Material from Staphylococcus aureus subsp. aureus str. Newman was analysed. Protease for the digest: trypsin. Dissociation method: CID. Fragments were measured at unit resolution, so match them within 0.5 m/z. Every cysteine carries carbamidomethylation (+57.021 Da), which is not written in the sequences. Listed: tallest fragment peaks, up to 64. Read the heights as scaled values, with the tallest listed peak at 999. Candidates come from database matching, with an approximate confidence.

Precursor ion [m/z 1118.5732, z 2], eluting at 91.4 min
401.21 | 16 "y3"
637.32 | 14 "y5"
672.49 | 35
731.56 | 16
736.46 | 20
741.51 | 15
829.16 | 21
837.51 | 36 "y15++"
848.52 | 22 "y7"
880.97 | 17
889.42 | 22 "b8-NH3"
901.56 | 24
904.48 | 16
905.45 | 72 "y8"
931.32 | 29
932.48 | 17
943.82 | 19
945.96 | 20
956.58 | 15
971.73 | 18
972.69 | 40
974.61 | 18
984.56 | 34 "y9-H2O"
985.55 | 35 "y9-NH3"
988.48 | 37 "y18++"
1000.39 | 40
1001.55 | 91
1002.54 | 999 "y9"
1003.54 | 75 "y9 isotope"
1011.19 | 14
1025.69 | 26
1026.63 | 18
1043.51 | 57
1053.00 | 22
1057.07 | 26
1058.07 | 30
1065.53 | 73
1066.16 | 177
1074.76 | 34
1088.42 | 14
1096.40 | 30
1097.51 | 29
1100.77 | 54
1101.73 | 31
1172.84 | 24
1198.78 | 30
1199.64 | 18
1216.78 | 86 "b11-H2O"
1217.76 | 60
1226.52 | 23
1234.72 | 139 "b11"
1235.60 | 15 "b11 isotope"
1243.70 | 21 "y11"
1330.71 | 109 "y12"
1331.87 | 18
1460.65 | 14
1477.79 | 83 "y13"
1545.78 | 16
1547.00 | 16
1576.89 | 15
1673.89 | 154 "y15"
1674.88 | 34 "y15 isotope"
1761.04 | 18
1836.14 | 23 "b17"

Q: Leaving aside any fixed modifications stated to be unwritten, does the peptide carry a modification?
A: Reportable modification: yes; a heavy SILAC label on R20.

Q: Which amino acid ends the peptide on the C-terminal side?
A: That is arginine (R).

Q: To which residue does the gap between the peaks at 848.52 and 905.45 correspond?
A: A difference of 56.93 is observed; it matches glycine (G), residue mass 57.02.

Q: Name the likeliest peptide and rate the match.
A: LFNTSPVFSQIPGPNHVESR[Label:13C(6)15N(4)] - firm, 99%